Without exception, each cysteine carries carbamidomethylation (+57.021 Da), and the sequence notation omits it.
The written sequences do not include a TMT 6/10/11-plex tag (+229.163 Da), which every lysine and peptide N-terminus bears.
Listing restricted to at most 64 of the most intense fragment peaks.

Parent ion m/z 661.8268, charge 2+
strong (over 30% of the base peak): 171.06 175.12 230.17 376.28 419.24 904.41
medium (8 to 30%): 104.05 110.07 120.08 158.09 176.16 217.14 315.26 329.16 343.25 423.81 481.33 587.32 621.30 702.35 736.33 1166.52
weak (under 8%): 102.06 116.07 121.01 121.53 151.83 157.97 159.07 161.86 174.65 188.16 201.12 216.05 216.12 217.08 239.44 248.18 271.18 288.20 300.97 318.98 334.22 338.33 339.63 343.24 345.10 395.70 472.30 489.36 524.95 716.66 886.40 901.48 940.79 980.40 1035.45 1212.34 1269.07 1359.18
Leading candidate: IEDDSDMIR
ID confidence: 99%
Modifications: only the fixed ones
Precursor mass error: +0.3 ppm
Matched intensity: 50%
Bonds covered: 7 of 8
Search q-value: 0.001
Peak annotations:
175.12,y1
288.20,y2
419.24,y3
621.30,y5
736.33,y6
980.40,y8
343.25,b1
472.30,b2
587.32,b3
702.35,b4
904.41,b6
1035.45,b7
158.09,y1-NH3
271.18,y2-NH3
886.40,b6-H2O
315.26,a1
102.06,immonium E
104.05,immonium M
230.17,tag ion

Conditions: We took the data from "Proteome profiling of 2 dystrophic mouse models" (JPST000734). Taxon: Mus musculus. Sample conditions: strain: C57BL/6 background; material: tibialis anterior muscle; health: mixed: healthy and Duchenne muscular dystrophy models; multiplexed genotypes: wild type, mdx, mdx52 (3 mice each); fraction: IEF fraction 06. The protein sample was treated with trypsin for digestion. Fragmentation: HCD; instrument: Q Exactive.